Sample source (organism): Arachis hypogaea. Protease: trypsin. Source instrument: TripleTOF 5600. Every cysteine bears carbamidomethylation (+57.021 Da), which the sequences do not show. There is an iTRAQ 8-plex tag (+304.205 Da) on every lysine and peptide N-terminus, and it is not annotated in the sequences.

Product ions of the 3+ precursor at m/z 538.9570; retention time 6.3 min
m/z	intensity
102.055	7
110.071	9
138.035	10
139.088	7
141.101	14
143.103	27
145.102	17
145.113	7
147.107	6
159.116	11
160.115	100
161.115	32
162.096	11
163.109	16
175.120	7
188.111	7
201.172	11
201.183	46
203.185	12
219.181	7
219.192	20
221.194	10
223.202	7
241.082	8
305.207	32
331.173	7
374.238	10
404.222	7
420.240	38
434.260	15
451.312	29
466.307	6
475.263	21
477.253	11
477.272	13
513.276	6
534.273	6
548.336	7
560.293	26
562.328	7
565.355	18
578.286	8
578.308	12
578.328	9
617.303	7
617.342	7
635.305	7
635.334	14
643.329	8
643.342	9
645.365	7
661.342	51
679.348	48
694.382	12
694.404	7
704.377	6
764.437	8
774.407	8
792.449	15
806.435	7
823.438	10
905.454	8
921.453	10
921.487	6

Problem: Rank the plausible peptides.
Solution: DGTTLEENK (99%)

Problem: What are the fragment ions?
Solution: imm E at 102.055, tag ion at 305.207, b1+ at 420.240, y1+ at 451.312, b2+ at 477.253, y2-NH3+ at 548.336, b3-H2O+ at 560.293, y2+ at 565.355, b3+ at 578.308, b4-H2O+ at 661.342, b4+ at 679.348, y3+ at 694.404, a5+ at 764.437, b5-H2O+ at 774.407, b5+ at 792.449, y4-NH3+ at 806.435, y4+ at 823.438, b6+ at 921.487